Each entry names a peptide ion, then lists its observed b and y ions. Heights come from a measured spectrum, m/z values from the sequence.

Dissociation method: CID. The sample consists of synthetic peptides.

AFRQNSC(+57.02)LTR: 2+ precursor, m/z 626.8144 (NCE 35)
276.167; 30 [y2] | 375.214; 50 [b3] | 389.251; 30 [y3] | 439.711; 20 [y7 2+] | 489.235; 10 [b8 2+] | 503.272; 20 [b4] | 517.762; 80 [y8 2+] | 539.759; 50 [b9 2+] | 549.281; 70 [y4] | 591.296; 90 [y9 2+]
617.315; 1000 [b5] | 636.313; 50 [y5] | 704.347; 20 [b6] | 750.356; 50 [y6] | 864.378; 30 [b7] | 878.415; 130 [y7] | 977.462; 60 [b8] | 1034.516; 30 [y8] | 1078.510; 70 [b9]

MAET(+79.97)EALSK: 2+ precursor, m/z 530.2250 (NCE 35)
203.085; 280 [b2] | 209.637; 10 [y4 2+] | 234.145; 300 [y2] | 274.158; 50 [y5 2+] | 332.127; 130 [b3] | 347.229; 260 [y3] | 364.665; 40 [y6 2+] | 418.266; 350 [y4] | 429.186; 240 [y7 2+] | 464.705; 290 [y8 2+]
513.141; 1000 [b4] | 547.309; 260 [y5] | 642.184; 110 [b5] | 713.221; 90 [b6] | 728.323; 410 [y6] | 826.305; 100 [b7] | 857.365; 370 [y7] | 913.337; 110 [b8] | 928.402; 350 [y8]

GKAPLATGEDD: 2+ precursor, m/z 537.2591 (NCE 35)
186.124; 200 [b2] | 249.072; 340 [y2] | 257.161; 160 [b3] | 269.671; 20 [b6 2+] | 348.706; 20 [b8 2+] | 354.214; 50 [b4] | 378.114; 70 [y3] | 413.227; 40 [b9 2+] | 435.136; 490 [y4] | 467.298; 1000 [b5]
470.740; 630 [b10 2+] | 508.748; 40 [y10 2+] | 607.221; 870 [y6] | 639.382; 870 [b7] | 696.404; 120 [b8] | 720.305; 100 [y7] | 817.357; 670 [y8] | 825.446; 420 [b9] | 888.395; 670 [y9] | 940.473; 150 [b10]

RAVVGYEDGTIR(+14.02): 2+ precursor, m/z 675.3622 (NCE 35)
228.146; 20 [b2] | 302.219; 20 [y2] | 327.214; 30 [b3] | 403.266; 20 [y3] | 426.282; 40 [b4] | 434.214; 10 [y7 2+] | 460.288; 820 [y4] | 474.233; 20 [b9 2+] | 483.304; 40 [b5] | 512.259; 20 [y9 2+]
524.757; 10 [b10 2+] | 561.793; 40 [y10 2+] | 575.315; 110 [y5] | 581.299; 20 [b11 2+] | 597.312; 10 [y11 2+] | 646.367; 120 [b6] | 704.357; 20 [y6] | 775.410; 140 [b7] | 867.421; 20 [y7] | 890.437; 1000 [b8]
924.442; 90 [y8] | 947.458; 30 [b9] | 1023.511; 50 [y9] | 1048.506; 110 [b10] | 1122.579; 30 [y10] | 1161.590; 180 [b11] | 1193.616; 90 [y11]

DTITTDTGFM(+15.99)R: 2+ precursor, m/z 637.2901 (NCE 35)
217.082; 50 [b2] | 322.154; 70 [y2] | 330.166; 110 [b3] | 431.214; 320 [b4] | 469.223; 140 [y3] | 472.711; 60 [y8 2+] | 526.244; 350 [y4] | 529.253; 530 [y9 2+] | 532.261; 50 [b5] | 579.777; 20 [y10 2+]
627.292; 280 [y5] | 647.288; 70 [b6] | 742.319; 510 [y6] | 748.336; 180 [b7] | 805.357; 50 [b8] | 843.367; 650 [y7] | 944.414; 1000 [y8] | 952.426; 40 [b9] | 1057.498; 70 [y9] | 1099.461; 40 [b10]

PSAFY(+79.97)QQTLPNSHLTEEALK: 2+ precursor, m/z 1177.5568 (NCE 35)
403.198; 10 [b4] | 460.277; 10 [y4] | 571.296; 10 [y10 2+] | 589.319; 20 [y5] | 646.227; 80 [b5] | 690.367; 50 [y6] | 774.286; 50 [b6] | 790.918; 40 [y14 2+] | 803.451; 40 [y7] | 832.877; 10 [b14 2+]
902.344; 80 [b7] | 940.510; 40 [y8] | 976.462; 50 [y16 2+] | 1003.392; 50 [b8] | 1012.443; 30 [b17 2+] | 1027.542; 60 [y9] | 1047.962; 60 [b18 2+] | 1049.996; 70 [y17 2+] | 1085.514; 100 [y18 2+] | 1104.504; 180 [b19 2+]
1116.476; 200 [b9] | 1129.031; 970 [y19 2+] | 1141.585; 40 [y10] | 1238.638; 1000 [y11] | 1327.572; 10 [b11] | 1351.722; 120 [y12] | 1452.769; 140 [y13] | 1551.663; 20 [b13] | 1580.828; 30 [y14] | 1664.747; 50 [b14]
1708.886; 30 [y15] | 1765.795; 10 [b15] | 1894.837; 20 [b16]